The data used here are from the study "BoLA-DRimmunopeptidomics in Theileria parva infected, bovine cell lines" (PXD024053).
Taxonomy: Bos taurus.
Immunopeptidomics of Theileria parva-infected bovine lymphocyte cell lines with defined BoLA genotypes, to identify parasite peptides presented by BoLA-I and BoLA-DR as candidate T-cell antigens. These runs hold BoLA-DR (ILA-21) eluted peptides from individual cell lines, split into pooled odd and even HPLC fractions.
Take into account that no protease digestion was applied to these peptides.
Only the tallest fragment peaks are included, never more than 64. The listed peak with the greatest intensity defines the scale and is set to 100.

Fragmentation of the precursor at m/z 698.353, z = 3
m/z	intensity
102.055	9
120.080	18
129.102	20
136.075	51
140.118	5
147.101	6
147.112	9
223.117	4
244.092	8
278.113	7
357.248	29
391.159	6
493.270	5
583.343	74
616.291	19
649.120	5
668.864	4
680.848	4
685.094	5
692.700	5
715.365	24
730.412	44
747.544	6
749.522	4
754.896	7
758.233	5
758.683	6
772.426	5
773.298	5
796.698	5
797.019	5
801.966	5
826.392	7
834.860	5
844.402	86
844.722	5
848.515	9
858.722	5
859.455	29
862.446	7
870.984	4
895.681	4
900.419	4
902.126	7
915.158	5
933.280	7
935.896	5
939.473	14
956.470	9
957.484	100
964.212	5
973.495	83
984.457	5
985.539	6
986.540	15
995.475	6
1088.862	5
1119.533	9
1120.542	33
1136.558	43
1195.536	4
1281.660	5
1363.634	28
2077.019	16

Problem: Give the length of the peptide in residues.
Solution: A total of 17 residues.

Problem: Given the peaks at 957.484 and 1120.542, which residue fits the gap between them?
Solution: The peaks are 163.058 apart, matching tyrosine (Y) with residue mass 163.063.

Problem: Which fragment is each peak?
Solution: 147.112 y1, 357.248 y3, 583.343 y5, 730.412 y6, 859.455 y7, 973.495 y8, 1136.558 y9, 616.291 b5, 715.365 b6, 844.402 b7, 957.484 b8, 1120.542 b9, 1363.634 b11, 129.102 y1-H2O, 956.470 y8-NH3, 1119.533 y9-NH3, 120.080 b2-H2O++, 826.392 b7-H2O, 939.473 b8-H2O, 244.092 int. NE, 278.113 int. YN, 391.159 int. NEF, 102.055 immonium E, 136.075 immonium Y

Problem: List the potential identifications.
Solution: KQETEVELYNEFPEPIK
Certainty: 99%
Lower-ranked matches: none

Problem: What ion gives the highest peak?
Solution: That's b8 at m/z 957.484, in other words the first 8 residues (KQETEVEL), charge 1+.

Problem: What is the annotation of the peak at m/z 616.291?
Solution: Identity of m/z 616.291: b5 - the first 5 residues (KQETE), charge 1+.